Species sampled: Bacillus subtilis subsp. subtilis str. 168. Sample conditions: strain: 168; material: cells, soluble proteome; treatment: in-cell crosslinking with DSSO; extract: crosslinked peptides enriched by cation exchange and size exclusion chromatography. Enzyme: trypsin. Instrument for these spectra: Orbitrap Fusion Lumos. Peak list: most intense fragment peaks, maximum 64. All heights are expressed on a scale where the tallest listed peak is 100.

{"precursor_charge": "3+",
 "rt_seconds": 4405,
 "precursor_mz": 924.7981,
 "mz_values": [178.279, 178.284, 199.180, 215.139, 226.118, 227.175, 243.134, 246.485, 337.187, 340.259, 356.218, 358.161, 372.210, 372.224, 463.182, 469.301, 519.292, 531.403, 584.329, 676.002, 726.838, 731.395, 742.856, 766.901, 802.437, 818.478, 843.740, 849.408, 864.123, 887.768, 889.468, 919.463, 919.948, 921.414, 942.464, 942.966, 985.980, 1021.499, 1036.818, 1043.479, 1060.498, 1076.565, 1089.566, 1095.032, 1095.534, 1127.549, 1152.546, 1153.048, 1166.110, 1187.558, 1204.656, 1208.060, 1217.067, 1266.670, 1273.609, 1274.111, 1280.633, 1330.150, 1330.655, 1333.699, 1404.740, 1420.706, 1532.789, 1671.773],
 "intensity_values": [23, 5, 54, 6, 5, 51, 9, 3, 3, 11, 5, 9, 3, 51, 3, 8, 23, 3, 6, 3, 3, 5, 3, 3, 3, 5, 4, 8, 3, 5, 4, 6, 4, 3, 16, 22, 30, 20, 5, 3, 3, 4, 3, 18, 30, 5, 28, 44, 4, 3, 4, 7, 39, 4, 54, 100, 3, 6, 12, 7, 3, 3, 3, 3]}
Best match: ILLEDFASGYMQAEKEESLVFPQK
Reliability: confident, 99%
Modified residues: none
Elemental formula: C126H194N28O40S
Calculated mass: 2771.3728 Da
From protein: Surfactin synthase subunit 2 (srfAB, Q04747)
Location: 3262-3285
Measured neutral mass: 2771.372 Da
Peak assignments:
* 199.18 = a2
* 215.14 = int LE-CO
* 226.12 = int PQ
* 227.18 = b2
* 243.13 = int LE
* 340.26 = b3
* 356.22 = int LLE
* 358.16 = int LED
* 372.22 = y3
* 463.18 = int EDFA
* 469.30 = b4
* 519.29 = y4
* 584.33 = b5
* 731.40 = b6
* 766.90 = y13(2+)
* 802.44 = b7
* 818.48 = y7
* 849.41 = y22(3+)
* 889.47 = b8
* 942.46 = y16(2+)
* 942.97 = y16(2+)+i
* 985.98 = y17(2+)
* 1021.50 = y18(2+)
* 1076.57 = y9
* 1095.03 = y19(2+)
* 1095.53 = y19(2+)+i
* 1127.55 = b20(2+)
* 1152.55 = y20(2+)
* 1153.05 = y20(2+)+i
* 1204.66 = y10
* 1208.06 = y21-H2O(2+)
* 1217.07 = y21(2+)
* 1273.61 = y22(2+)
* 1274.11 = y22(2+)+i
* 1330.15 = y23(2+)
* 1330.66 = y23(2+)+i
* 1333.70 = y11
* 1404.74 = y12
* 1532.79 = y13